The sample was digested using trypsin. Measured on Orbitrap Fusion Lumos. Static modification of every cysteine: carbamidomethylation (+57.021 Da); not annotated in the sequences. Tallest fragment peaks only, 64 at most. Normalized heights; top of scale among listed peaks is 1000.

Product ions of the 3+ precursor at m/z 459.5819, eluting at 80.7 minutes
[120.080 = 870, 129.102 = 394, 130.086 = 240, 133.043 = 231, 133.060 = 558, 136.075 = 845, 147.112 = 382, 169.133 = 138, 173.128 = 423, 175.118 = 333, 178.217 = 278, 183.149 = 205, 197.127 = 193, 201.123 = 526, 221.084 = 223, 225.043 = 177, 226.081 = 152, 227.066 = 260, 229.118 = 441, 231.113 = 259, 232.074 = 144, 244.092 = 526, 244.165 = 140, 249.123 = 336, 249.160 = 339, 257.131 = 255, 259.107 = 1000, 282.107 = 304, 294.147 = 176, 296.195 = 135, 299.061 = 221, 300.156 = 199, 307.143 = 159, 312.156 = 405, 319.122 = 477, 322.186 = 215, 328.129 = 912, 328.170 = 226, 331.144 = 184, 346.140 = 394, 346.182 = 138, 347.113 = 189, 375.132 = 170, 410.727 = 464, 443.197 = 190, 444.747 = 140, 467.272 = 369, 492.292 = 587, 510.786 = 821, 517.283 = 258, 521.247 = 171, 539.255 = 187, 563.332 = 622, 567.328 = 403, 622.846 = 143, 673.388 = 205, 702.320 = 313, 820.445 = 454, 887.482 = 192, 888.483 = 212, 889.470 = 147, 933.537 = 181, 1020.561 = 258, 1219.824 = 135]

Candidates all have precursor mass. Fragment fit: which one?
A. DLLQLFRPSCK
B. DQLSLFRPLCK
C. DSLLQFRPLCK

The peptide is DQLSLFRPLCK (B). In terms of matched b and y ions, the counts are 4 for A, 12 for B and 6 for C.

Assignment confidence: 99%
Peak annotations:
120.080,immonium F
129.102,y1-18
130.086,y1-17
133.043,immonium C(cam)
147.112,y1
226.081,b2-18
227.066,b2-17
244.092,b2
307.143,y2
410.727,y6^2
467.272,y7^2
510.786,y8^2
517.283,y4
567.328,y9^2
622.846,y10-17^2
673.388,y5
820.445,y6
933.537,y7
1020.561,y8